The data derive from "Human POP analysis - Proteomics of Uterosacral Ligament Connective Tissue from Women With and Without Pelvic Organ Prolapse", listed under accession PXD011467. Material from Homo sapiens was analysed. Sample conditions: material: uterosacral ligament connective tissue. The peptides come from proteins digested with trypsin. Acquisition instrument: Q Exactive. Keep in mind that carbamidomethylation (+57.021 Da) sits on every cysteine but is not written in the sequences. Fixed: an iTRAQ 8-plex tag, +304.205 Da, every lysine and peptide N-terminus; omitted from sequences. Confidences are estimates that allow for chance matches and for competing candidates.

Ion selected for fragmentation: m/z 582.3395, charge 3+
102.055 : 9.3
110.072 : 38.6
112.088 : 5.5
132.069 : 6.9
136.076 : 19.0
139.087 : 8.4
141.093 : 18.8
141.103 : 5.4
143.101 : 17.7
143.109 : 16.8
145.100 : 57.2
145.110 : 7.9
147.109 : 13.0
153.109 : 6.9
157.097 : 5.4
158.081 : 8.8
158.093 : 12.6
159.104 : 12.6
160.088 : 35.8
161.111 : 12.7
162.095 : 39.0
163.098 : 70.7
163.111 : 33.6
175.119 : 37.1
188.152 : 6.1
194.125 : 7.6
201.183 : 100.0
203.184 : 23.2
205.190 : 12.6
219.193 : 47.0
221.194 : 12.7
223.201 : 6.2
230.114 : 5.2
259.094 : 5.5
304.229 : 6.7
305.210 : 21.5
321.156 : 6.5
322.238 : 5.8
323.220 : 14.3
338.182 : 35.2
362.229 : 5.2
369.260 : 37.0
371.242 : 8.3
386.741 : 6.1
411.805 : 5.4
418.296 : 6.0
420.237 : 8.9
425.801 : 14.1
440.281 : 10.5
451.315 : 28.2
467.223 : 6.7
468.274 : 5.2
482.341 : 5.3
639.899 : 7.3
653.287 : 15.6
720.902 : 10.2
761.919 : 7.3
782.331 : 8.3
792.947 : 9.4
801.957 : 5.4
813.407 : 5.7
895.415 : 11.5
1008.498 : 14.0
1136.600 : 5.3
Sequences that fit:
1. KLLEGEEYR (99%)
Elemental formula: C64[13C]14H129N19[15N]2O23
Precursor mass error: -0.8 ppm
Bond coverage: 7 of 8
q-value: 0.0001
Interpreted peaks:
102.055 : 9.3 (imm(E))
110.072 : 38.6 (unknown)
112.088 : 5.5 (imm(R-NH3))
132.069 : 6.9 (unknown)
136.076 : 19.0 (imm(Y))
139.087 : 8.4 (unknown)
141.093 : 18.8 (unknown)
141.103 : 5.4 (unknown)
143.101 : 17.7 (unknown)
143.109 : 16.8 (unknown)
145.100 : 57.2 (unknown)
145.110 : 7.9 (unknown)
147.109 : 13.0 (unknown)
153.109 : 6.9 (unknown)
157.097 : 5.4 (unknown)
158.081 : 8.8 (unknown)
158.093 : 12.6 (y1-NH3)
159.104 : 12.6 (unknown)
160.088 : 35.8 (unknown)
161.111 : 12.7 (unknown)
162.095 : 39.0 (unknown)
163.098 : 70.7 (unknown)
163.111 : 33.6 (unknown)
175.119 : 37.1 (y1)
188.152 : 6.1 (unknown)
194.125 : 7.6 (unknown)
201.183 : 100.0 (unknown)
203.184 : 23.2 (unknown)
205.190 : 12.6 (unknown)
219.193 : 47.0 (unknown)
221.194 : 12.7 (unknown)
223.201 : 6.2 (unknown)
230.114 : 5.2 (unknown)
259.094 : 5.5 (unknown)
304.229 : 6.7 (unknown)
305.210 : 21.5 (tag ion)
321.156 : 6.5 (y2-NH3)
322.238 : 5.8 (unknown)
323.220 : 14.3 (unknown)
338.182 : 35.2 (y2)
362.229 : 5.2 (unknown)
369.260 : 37.0 (b1(2+))
371.242 : 8.3 (unknown)
386.741 : 6.1 (unknown)
411.805 : 5.4 (unknown)
418.296 : 6.0 (unknown)
420.237 : 8.9 (unknown)
425.801 : 14.1 (b2(2+))
440.281 : 10.5 (unknown)
451.315 : 28.2 (unknown)
467.223 : 6.7 (y3)
468.274 : 5.2 (unknown)
482.341 : 5.3 (b3(2+))
639.899 : 7.3 (b6(2+))
653.287 : 15.6 (y5)
720.902 : 10.2 (unknown)
761.919 : 7.3 (unknown)
782.331 : 8.3 (y6)
792.947 : 9.4 (unknown)
801.957 : 5.4 (unknown)
813.407 : 5.7 (unknown)
895.415 : 11.5 (y7)
1008.498 : 14.0 (y8)
1136.600 : 5.3 (unknown)